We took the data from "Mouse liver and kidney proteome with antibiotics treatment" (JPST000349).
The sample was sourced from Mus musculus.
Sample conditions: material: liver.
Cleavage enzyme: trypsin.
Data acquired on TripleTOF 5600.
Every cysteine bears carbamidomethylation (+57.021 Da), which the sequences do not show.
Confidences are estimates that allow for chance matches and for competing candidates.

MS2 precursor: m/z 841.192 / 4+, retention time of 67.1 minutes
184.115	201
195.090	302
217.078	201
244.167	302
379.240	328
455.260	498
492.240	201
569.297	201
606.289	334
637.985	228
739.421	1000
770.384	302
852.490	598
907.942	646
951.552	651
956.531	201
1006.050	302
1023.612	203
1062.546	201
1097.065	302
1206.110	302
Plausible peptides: {"FGAPLFLSHPHFYNADPVLSEAVLGLNPNPK": "very likely, 90%"}
PTMs: none | Elemental formula: C159H233N39O42 | Calculated monoisotopic mass: 3360.7295 Da | Matched intensity: 70% | Bonds covered: 10 of 30 | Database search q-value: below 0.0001 | Measured neutral mass: 3360.739 Da | Order not fixed by the main ion series: F1-F12, Y13-D16, V18-L19, S20-A22, G25-L26, P28-N29, P30-K31
Fragment assignments:
| m/z | ion |
|---|---|
| 244.167 | y2 |
| 455.260 | y4 |
| 569.297 | y5 |
| 739.421 | y7 |
| 852.490 | y8 |
| 951.552 | y9 |
| 1006.050 | y19++ |
| 907.942 | b16++ |
| 637.985 | b17+++ |
| 1062.546 | b19++ |
| 1206.110 | b22++ |
| 1097.065 | b20-H2O++ |